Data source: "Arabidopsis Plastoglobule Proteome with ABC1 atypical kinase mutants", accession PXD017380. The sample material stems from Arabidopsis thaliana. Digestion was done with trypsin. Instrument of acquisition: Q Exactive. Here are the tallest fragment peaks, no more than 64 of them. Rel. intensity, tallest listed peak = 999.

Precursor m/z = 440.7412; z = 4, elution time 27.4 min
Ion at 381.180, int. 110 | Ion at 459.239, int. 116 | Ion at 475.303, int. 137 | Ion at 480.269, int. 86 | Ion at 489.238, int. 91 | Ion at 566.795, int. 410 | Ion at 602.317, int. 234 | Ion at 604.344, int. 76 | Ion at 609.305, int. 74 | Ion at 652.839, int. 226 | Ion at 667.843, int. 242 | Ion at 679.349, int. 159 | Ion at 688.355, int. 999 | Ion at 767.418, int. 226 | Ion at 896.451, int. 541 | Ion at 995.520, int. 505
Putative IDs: {"GITIATAHVEYETAKR": "very strong, 99%"}
Formula: C77H126N22O25 | Calculated monoisotopic mass: 1758.9264 Da | Precursor mass error: +5.2 ppm | Share of listed intensity explained: 86% | Cleavages seen: 9 of 15 | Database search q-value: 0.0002 | Neutral mass: 1758.936 Da | Residues whose order the peaks leave open: G1-I4, T13-R16
Assignments: 459.239 (y12+++), 475.303 (y4), 566.795 (y9++), 602.317 (y10++), 604.344 (y5), 652.839 (y11++), 679.349 (y12-H2O++), 688.355 (y12++), 767.418 (y6), 896.451 (y7), 995.520 (y8)